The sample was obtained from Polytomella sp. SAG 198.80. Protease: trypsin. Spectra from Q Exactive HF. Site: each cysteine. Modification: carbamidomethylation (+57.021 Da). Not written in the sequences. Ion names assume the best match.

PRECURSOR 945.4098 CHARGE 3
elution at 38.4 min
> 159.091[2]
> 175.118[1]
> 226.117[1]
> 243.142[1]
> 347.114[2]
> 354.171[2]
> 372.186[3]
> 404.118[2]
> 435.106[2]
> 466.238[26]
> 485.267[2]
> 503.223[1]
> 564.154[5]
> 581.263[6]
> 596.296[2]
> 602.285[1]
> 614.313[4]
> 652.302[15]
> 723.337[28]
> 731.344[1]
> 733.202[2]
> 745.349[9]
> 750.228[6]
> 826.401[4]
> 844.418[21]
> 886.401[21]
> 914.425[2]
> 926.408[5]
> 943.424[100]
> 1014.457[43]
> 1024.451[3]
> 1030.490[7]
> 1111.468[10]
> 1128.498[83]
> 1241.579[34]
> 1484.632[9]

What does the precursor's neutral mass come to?
(m/z − 1.00728) × 3 = 2833.208 Da.

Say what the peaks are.
159.091	W immonium
175.118	y1+
226.117	b2-NH3+
243.142	b2+
347.114	internal WC
354.171	b3-H2O+
372.186	b3+
404.118	internal CNE
435.106	internal CCN
466.238	y4+
485.267	b4+
564.154	internal CCNE
581.263	y5+
596.296	b5-H2O+
614.313	b5+
652.302	y6+
723.337	y7+
745.349	b6+
826.401	b7-H2O+
844.418	b7+
886.401	y8+
943.424	y9+
1014.457	y10+
1030.490	b8+
1111.468	y11-NH3+
1128.498	y11+
1241.579	y12+

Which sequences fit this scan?
NKELEMVWCCNELNAGYAADGYAR
Confidence: high, 99%
Other contenders: none

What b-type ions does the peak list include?
b2, b3, b4, b5, b6, b7 and b8.